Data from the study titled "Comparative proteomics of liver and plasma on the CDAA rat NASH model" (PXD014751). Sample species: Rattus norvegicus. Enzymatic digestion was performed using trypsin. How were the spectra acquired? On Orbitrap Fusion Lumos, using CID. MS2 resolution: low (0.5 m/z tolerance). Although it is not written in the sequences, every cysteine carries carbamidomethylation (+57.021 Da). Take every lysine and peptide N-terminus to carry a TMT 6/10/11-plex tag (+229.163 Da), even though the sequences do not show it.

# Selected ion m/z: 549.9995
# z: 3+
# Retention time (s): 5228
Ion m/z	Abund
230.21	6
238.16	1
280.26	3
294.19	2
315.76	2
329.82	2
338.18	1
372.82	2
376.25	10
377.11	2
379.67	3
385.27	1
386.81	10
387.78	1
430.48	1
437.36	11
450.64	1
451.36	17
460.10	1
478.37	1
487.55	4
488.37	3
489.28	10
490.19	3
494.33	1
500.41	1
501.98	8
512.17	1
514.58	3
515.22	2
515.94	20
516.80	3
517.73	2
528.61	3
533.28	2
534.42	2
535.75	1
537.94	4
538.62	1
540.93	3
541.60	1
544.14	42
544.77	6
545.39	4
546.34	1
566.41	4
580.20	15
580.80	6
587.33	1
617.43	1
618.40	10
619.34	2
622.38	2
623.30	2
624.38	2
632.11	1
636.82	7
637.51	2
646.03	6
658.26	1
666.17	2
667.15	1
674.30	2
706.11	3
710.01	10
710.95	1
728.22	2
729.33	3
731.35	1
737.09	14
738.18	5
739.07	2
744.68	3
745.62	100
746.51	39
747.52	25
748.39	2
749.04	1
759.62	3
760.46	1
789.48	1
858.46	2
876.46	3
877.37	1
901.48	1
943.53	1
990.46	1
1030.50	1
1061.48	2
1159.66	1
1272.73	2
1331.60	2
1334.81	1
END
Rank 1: KANEEELK
Confidence: very high
Error: -2.7 ppm
Matched intensity: 31%
Protein: 26S proteasome non-ATPase regulatory subunit 6 (Psmd6, Q6PCT9)
Taxon: Rattus norvegicus
Order not fixed by the main ion series: none
Labelled peaks: 544.14 [precursor-H2O^3] | 515.94 [b5^2] | 451.36 [b4^2] | 580.20 [b6^2] | 386.81 [b3^2] | 618.40 [y3] | 376.25 [y1] | 489.28 [y2] | 636.82 [b7^2] | 876.46 [y5] | 490.19 [y2 13C] | 858.46 [y5-H2O] | 1061.48 [y7] | 329.82 [b2^2] | 619.34 [y3 13C] | 377.11 [y1 13C] | 877.37 [y5 13C]